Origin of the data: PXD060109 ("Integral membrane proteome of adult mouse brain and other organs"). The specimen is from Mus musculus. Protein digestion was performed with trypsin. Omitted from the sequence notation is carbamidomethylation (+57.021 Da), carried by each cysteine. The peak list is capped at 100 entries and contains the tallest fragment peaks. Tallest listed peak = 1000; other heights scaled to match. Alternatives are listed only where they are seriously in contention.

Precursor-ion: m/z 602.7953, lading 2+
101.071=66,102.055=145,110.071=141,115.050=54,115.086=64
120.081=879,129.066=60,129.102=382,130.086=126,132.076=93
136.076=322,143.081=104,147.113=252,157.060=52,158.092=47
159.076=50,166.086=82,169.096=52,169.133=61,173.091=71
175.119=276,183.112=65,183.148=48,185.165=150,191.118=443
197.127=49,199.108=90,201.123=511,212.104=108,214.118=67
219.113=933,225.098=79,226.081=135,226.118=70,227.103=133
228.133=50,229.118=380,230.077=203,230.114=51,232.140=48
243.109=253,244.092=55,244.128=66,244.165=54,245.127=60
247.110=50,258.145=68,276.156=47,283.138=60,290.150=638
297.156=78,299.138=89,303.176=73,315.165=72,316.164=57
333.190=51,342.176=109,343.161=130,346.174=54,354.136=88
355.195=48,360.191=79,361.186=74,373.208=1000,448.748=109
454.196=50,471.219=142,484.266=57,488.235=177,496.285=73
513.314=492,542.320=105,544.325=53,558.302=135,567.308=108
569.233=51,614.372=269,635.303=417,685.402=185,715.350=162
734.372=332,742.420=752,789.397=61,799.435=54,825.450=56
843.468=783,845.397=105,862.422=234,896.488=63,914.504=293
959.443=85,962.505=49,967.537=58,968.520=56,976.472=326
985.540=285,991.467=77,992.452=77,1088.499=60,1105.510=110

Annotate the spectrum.
101.071 Q immonium; 102.055 E immonium; 120.081 F immonium; 129.102 y1-H2O; 130.086 y1-NH3; 147.113 y1; 201.123 a2; 229.118 b2; 258.145 y2-H2O; 276.156 y2; 315.165 a3; 342.176 int NQV; 343.161 b3; 355.195 y3-H2O; 373.208 y3; 454.196 b4-NH3; 471.219 b4; 488.235 y4; 635.303 y5; 734.372 y6; 845.397 y7-NH3; 862.422 y7; 959.443 y8-NH3; 976.472 y8; 1088.499 y9-NH3; 1105.510 y9

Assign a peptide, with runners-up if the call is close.
VENQVFDPEK, almost certain
Likely co-fragmented peptide: FAAATGATPIAGR, charge 2, m/z 602.33; its peaks: 175.119 y1; 219.113 b2; 232.140 y2; 290.150 b3; 303.176 y3; 361.186 b4; 513.314 y5; 685.402 y7; 742.420 y8; 843.468 y9; 914.504 y10; 985.540 y11